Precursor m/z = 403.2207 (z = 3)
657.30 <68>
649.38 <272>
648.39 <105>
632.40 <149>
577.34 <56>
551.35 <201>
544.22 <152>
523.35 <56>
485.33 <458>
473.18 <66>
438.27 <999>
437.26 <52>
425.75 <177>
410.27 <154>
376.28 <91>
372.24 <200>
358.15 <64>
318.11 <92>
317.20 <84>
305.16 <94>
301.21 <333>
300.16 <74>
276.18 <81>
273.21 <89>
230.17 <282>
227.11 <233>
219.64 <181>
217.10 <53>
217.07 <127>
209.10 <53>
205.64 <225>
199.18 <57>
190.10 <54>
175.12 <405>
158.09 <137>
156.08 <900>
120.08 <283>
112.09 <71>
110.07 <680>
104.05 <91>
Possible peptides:
1) [TMT6plex]-AHLFYDGR - likely
Peaks accounted for: immonium H at 110.07; immonium R-NH3 at 112.09; immonium F at 120.08; y1-NH3 at 158.09; y1 at 175.12; b2^2 at 219.64; cleaved tag at 230.17; a1 at 273.21; b3^2 at 276.18; b1 at 301.21; a2 at 410.27; b2 at 438.27; a3 at 523.35; b3 at 551.35; y5 at 657.30

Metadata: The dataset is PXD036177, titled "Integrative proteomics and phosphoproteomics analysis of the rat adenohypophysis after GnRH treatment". Organism: Rattus norvegicus. Sample conditions: material: adenohypophysis; multiplexed conditions: negative control and GnRH (gonadorelin) treated. The proteins were cleaved with trypsin. Spectra from Q Exactive HF, fragmentation method HCD.